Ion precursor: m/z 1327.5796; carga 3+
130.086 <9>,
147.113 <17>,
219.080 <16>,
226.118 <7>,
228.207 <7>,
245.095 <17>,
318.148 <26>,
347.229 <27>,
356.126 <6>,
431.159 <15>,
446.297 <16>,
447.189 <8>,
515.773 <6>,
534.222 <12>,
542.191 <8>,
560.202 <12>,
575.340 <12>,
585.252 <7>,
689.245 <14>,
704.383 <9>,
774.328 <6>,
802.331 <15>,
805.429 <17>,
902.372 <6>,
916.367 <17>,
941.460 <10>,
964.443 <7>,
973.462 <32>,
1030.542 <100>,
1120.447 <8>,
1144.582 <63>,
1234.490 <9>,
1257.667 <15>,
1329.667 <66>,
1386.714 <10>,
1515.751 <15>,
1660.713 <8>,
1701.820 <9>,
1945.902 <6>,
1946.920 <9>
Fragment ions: y1-NH3 at 130.09 | y1 at 147.11 | b2 at 219.08 | int(PQ) at 226.12 | int(PM[Oxidation]) at 245.10 | b3 at 318.15 | y3 at 347.23 | int(EPM[Oxidation]G) at 431.16 | y4 at 446.30 | b4 at 447.19 | y9++ at 515.77 | b5 at 534.22 | int(PM[Oxidation]GEE) at 560.20 | y5 at 575.34 | int(PQTEE) at 585.25 | int(PM[Oxidation]GEEE) at 689.25 | y6 at 704.38 | y7 at 805.43 | y17-CH4SO++ at 941.46 | y17-H2O++ at 964.44 | y17++ at 973.46 | y9 at 1030.54 | b11 at 1120.45 | y10 at 1144.58 | b12 at 1234.49 | y11 at 1257.67 | y12 at 1386.71 | y13 at 1515.75 | b16 at 1660.71 | y15 at 1701.82 | y17 at 1945.90 | y17 13C at 1946.92
Best hit: M[Oxidation]AVESPSDSAENGQQIMDEPM[Oxidation]GEEEINPQTEEVSIK
P(correct): 98%
Competing matches: -
Modifications: oxidation on M1 and oxidation on M21; Error: +0.9 ppm; Intensity explained: 81%; Backbone bonds with an ion: 20 of 35; Protein match: Ribosomal protein S6 kinase alpha-3 (RPS6KA3, P51812); Location: 13-48; Organism: Homo sapiens; Measured neutral mass: 3979.717 Da

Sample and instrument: The sample was prepared from Homo sapiens. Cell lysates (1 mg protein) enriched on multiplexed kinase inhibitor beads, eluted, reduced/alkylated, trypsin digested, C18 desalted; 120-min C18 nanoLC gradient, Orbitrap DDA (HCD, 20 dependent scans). Sample conditions: strain: MOLM-14; material: cells; genotype: NRAS G12C; extract: multiplexed kinase inhibitor bead enrichment. The sample was digested using trypsin. Precursors were fragmented using HCD; instrument: Q Exactive HF.